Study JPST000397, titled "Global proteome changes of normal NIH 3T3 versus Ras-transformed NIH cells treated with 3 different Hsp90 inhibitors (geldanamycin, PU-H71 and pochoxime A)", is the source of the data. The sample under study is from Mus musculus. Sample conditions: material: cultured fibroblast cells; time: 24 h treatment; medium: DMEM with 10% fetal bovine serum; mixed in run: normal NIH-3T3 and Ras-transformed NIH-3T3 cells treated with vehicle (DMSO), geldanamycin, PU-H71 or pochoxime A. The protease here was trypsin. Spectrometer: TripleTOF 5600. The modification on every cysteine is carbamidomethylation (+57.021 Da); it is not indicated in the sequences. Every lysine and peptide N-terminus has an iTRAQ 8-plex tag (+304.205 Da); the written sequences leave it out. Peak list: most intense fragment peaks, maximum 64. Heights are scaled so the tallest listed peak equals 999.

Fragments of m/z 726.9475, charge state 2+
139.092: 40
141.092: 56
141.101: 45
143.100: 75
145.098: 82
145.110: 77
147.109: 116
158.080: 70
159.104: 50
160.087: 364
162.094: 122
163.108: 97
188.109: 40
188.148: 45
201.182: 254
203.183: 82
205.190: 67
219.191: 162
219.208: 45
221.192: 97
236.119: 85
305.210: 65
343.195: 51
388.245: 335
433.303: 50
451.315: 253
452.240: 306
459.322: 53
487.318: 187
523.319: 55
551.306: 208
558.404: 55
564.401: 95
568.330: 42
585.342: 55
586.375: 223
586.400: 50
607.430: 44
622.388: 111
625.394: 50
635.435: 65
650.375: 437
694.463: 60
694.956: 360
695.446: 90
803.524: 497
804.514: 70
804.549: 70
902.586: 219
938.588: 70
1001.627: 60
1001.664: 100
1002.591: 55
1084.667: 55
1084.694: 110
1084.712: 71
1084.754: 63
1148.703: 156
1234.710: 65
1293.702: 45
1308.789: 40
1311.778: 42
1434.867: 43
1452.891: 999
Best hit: M(+15.99)VVPAALK, probability 99%
Modifications: oxidation on M1
Calculated monoisotopic mass: 1451.8995 Da
Precursor error: -13.1 ppm
Matched intensity: 50%
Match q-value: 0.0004
Observed mass: 1451.880 Da
Assignments:
1452.891: precursor
803.524: y5
650.375: b3
694.956: precursor-CH4SO^2+
452.240: b1
451.315: y1
902.586: y6
551.306: b2
487.318: b2-CH4SO
622.388: a3
1001.664: y7
564.401: y2
938.588: b7-CH4SO
305.210: cleaved tag
635.435: y3
523.319: a2
1002.591: b7
433.303: y1-H2O